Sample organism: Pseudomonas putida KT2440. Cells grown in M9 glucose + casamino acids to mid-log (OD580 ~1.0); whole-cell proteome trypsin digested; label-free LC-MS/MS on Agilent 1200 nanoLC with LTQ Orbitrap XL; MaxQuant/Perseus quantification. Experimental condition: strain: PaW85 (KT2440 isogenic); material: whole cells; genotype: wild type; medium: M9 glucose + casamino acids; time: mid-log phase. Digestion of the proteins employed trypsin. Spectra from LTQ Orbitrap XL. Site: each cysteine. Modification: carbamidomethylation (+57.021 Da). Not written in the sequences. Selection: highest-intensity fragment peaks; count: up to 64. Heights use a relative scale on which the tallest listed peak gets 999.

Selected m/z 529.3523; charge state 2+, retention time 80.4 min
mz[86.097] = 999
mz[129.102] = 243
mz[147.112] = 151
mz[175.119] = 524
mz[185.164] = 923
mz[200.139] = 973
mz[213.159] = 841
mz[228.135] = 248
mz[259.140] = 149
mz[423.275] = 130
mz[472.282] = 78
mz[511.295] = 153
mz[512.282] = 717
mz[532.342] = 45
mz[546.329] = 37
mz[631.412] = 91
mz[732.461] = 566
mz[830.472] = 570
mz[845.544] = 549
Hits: {"VLITVSAVKK": "almost certain"}
Modifications: none
Formula: C49H92N12O13
Mass error: -0.6 ppm
Intensity explained: 57%
Observed mass: 1056.690 Da
Order not shown by the fragments: V1-L2, S6-K9
Labelled peaks:
mz[86.097] = 999 (imm. L/I)
mz[129.102] = 243 (y1-H2O)
mz[147.112] = 151 (y1)
mz[175.119] = 524 (n/a)
mz[185.164] = 923 (a2)
mz[200.139] = 973 (n/a)
mz[213.159] = 841 (b2)
mz[228.135] = 248 (n/a)
mz[259.140] = 149 (n/a)
mz[423.275] = 130 (y8^2)
mz[472.282] = 78 (n/a)
mz[511.295] = 153 (n/a)
mz[512.282] = 717 (n/a)
mz[532.342] = 45 (y5)
mz[546.329] = 37 (n/a)
mz[631.412] = 91 (y6)
mz[732.461] = 566 (y7)
mz[830.472] = 570 (n/a)
mz[845.544] = 549 (y8)